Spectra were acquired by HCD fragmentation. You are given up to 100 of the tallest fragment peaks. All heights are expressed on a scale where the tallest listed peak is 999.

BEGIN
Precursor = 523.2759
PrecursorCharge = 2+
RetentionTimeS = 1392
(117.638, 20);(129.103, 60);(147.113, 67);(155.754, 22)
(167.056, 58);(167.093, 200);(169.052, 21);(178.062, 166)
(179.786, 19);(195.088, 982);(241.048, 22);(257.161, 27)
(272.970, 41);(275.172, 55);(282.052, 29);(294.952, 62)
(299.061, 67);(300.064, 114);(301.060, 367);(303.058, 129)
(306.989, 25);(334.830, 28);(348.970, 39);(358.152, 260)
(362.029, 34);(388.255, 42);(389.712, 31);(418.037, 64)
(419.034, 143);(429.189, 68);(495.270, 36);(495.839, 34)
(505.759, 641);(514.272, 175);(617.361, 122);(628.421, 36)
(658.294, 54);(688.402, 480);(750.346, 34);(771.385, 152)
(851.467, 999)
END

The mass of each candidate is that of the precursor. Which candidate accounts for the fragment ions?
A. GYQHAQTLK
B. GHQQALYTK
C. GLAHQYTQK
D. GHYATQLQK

D

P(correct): 0.99
Annotation: {"y1-H2O+": 129.10, "y1+": 147.11, "a2+": 167.09, "b2+": 195.09, "y2-H2O+": 257.16, "y2+": 275.17, "b3+": 358.15, "y3+": 388.26, "b4+": 429.19, "p-H2O++": 514.27, "y5+": 617.36, "b6+": 658.29, "y6+": 688.40, "b7+": 771.39, "y7+": 851.47}